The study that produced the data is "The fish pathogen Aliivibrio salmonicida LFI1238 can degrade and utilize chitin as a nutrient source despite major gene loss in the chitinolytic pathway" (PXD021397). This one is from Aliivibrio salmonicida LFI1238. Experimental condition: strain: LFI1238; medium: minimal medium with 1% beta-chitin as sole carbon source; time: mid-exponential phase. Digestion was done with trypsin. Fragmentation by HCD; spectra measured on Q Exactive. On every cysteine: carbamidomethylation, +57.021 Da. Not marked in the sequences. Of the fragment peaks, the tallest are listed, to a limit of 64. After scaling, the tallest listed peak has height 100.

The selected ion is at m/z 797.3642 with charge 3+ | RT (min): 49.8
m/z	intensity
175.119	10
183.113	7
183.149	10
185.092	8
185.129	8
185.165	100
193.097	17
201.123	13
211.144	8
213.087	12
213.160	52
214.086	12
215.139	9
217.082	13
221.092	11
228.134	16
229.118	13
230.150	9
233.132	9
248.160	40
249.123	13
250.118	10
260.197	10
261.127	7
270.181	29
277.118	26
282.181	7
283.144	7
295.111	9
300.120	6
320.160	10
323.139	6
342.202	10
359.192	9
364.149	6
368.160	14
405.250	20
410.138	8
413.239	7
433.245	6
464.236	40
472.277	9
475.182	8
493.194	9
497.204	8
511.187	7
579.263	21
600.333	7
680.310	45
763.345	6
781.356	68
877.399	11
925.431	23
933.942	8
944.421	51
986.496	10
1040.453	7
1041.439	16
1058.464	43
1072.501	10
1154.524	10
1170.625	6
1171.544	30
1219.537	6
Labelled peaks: 248.160 y2 | 464.236 y4 | 579.263 y5 | 680.310 y6 | 781.356 y7 | 944.421 y8 | 1058.464 y9 | 1171.544 y10 | 213.160 b2 | 270.181 b3 | 433.245 b4 | 925.431 b8 | 1072.501 b9 | 1219.537 b10 | 230.150 y2-18 | 359.192 y3-18 | 763.345 y7-18 | 1040.453 y9-18 | 1041.439 y9-17 | 1154.524 y10-17 | 185.165 a2 | 405.250 a4 | 193.097 int(GY-28) | 217.082 int(TD) | 221.092 int(GY) | 228.134 int(LN) | 233.132 int(M(ox)L-28) | 249.123 int(FE-28) | 261.127 int(M(ox)L) | 277.118 int(FE) | 295.111 int(FM(ox)) | 320.160 int(VGY) | 364.149 int(TDF) | 368.160 int(GYF) | 410.138 int(DFM(ox)) | 493.194 int(FETD) | 497.204 int(GYFE) | 511.187 int(TDFM(ox))
Hits:
1) IVGYFETDFM(ox)LNYTTDSETK [99%]
Modifications: oxidation on M10; Theoretical neutral mass: 2389.0672 Da; Precursor error: +1.5 ppm; Share of listed intensity explained: 78%; Bond coverage: 13 of 19; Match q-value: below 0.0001; Source protein: Outer membrane protein (VSAL_I1132, B6EJ86); Protein positions: 81-100; Residues the ladder does not order: I1-V2, F5-D8, S17-E18, T19-K20